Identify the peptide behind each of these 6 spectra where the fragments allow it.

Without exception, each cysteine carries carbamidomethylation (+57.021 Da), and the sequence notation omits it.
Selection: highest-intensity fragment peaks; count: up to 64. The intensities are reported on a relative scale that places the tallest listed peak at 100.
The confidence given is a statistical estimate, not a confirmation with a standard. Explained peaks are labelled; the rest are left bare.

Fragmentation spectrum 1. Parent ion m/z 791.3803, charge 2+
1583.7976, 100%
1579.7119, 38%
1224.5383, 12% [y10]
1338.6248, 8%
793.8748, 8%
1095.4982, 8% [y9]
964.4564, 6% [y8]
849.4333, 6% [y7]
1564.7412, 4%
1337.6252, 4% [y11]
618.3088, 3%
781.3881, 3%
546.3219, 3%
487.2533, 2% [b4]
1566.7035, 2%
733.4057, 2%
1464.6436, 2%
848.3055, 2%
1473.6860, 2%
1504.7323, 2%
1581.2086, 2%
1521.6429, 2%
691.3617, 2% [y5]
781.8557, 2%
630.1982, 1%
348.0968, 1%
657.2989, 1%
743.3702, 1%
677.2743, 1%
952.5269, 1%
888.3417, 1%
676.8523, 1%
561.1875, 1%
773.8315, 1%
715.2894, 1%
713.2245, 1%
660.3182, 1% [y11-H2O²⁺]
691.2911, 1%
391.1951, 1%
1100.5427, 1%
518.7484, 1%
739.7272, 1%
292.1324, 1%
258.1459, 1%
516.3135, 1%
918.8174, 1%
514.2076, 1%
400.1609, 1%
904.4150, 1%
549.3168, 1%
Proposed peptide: LMIEMDGTENK(hib)SK (prob. 45%); or LMIEMDGTENKSK(hib) (prob. 45%)
The peaks do not settle the modification site.

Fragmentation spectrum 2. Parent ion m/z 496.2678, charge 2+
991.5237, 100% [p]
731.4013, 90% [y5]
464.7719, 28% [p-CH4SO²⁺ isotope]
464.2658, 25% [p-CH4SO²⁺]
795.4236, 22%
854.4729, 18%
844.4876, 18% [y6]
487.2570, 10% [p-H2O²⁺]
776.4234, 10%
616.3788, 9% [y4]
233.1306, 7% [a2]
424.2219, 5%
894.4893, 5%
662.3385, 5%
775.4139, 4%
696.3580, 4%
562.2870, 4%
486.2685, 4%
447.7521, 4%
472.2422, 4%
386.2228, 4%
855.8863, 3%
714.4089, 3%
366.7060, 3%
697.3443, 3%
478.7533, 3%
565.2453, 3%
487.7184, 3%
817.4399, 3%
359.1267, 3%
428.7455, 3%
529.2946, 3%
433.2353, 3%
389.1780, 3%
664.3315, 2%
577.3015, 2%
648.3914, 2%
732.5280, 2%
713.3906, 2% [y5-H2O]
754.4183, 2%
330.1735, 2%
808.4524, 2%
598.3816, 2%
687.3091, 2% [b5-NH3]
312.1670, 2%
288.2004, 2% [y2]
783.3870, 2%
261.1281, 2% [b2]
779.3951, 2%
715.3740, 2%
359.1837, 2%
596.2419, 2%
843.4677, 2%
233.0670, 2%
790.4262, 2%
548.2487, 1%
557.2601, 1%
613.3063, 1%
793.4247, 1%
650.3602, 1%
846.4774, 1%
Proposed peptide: M(ox)IDK(hib)NLR (prob. 90%)
PTMs: oxidation on M1 and hydroxyisobutyrylation on K4

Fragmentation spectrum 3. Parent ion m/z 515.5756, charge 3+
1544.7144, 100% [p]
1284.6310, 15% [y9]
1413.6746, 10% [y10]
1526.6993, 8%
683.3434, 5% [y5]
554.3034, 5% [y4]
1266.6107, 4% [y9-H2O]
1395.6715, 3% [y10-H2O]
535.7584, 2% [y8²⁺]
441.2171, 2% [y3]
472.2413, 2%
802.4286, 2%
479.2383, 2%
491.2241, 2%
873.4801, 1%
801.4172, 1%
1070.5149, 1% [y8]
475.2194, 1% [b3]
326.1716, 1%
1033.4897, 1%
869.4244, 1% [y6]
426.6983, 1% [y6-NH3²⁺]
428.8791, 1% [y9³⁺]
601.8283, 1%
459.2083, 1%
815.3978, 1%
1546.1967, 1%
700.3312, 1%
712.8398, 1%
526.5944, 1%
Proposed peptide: MEK(hib)NSWELHER (prob. 90%)
PTMs: hydroxyisobutyrylation on K3

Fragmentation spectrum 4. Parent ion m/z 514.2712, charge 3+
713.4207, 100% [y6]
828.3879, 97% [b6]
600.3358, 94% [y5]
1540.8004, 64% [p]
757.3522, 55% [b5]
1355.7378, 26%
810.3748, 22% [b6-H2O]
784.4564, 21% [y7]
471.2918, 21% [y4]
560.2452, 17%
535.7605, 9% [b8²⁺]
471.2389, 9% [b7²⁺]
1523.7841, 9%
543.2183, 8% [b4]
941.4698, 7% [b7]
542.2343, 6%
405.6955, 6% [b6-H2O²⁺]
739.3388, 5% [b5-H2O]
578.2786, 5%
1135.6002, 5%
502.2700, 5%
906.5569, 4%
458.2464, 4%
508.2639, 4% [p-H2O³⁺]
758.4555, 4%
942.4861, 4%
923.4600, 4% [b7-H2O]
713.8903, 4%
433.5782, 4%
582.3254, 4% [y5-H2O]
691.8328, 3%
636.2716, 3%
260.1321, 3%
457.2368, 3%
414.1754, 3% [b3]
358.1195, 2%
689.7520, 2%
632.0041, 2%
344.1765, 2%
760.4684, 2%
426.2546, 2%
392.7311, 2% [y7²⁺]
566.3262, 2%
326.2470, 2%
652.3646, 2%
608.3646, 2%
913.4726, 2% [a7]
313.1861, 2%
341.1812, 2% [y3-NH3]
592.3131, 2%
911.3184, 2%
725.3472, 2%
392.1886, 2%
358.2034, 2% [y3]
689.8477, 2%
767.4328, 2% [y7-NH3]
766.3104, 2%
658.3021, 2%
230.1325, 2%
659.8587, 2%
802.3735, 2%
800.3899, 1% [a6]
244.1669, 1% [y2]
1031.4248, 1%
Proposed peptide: EHFEK(hib)AIELNPK (prob. 90%)
PTMs: hydroxyisobutyrylation on K5

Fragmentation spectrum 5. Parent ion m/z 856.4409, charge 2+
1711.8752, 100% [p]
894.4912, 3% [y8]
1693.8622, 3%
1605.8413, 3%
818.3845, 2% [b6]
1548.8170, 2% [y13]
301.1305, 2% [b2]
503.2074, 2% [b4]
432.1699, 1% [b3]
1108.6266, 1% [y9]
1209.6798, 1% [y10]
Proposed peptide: YHMATK(hib)PYTIVSSK (prob. 40%)

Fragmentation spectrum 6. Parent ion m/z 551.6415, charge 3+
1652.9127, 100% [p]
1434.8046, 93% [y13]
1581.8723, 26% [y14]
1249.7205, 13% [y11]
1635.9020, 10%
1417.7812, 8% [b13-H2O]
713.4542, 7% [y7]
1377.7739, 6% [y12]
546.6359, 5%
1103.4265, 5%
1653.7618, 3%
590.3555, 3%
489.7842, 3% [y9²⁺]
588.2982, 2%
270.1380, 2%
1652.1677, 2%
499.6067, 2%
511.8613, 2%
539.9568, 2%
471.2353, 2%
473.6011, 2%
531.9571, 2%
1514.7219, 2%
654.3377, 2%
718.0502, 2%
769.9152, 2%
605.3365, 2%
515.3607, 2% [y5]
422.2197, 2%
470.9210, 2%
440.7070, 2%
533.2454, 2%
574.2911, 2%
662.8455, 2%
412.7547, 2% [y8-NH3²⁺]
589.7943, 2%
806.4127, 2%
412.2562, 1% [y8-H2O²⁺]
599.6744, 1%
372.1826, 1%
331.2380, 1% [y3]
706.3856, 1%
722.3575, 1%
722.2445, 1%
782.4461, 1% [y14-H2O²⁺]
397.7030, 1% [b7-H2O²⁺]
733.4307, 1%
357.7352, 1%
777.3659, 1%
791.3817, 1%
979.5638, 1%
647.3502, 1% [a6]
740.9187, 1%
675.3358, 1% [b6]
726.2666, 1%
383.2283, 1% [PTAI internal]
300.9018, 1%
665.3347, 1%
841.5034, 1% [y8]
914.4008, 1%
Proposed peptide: AFGQAK(lac)HQPTAIIAK (prob. 75%)

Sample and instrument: The sample originates from Mus musculus. Proteins were proteolysed with trypsin. Source instrument: timsTOF Pro. Peaks come from MaxQuant's processed lists, in which most multiply charged fragments are given as 1+.